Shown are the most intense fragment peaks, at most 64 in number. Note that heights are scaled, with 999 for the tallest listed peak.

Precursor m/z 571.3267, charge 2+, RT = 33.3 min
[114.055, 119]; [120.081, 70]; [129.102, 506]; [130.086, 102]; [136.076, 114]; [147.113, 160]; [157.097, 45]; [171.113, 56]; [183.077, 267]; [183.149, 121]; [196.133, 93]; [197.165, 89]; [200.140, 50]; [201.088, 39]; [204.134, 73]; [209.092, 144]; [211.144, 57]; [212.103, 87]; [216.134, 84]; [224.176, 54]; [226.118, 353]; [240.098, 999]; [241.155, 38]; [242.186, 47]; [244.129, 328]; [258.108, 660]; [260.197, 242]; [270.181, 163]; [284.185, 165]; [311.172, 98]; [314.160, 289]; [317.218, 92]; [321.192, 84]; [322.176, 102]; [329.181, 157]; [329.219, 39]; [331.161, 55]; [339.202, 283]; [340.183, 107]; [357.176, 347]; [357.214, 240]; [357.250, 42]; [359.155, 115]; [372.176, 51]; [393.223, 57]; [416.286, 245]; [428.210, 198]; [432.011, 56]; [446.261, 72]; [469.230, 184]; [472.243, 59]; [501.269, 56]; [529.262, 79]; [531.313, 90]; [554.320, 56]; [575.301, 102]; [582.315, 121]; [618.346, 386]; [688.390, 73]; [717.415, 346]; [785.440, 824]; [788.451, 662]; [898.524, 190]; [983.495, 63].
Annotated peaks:
  147.113 y1 +K
  204.134 y2 +G
  317.218 y3 +L
  446.261 y4 +E
  575.301 y5 +E
  688.390 y6 +I
  785.440 y7 +P
  393.223 y7++
  898.524 y8 +L
  244.129 b2 +N[Deamidated]K
  357.214 b3 +L
  129.102 y1-H2O
  130.086 y1-NH3
  226.118 b2-H2O
  339.202 b3-H2O
  340.183 b3-NH3
  216.134 a2
  329.219 a3
  372.176 internal IEE
  469.230 internal PIEE
  582.315 internal PIEEL
Candidate: N[Deamidated]KLPIEELGK
Match probability: 0.99
Modifications: deamidation on N1
Error: -0.2 ppm
Intensity explained: 36%
From protein: Aprataxin and PNK-like factor (APLF, Q8IW19)
Location: 294-303
Neutral mass: 1140.639 Da
Order not shown by the fragments: N1-K2

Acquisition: Sample from Homo sapiens. The digesting enzyme was trypsin. Fragmentation: HCD.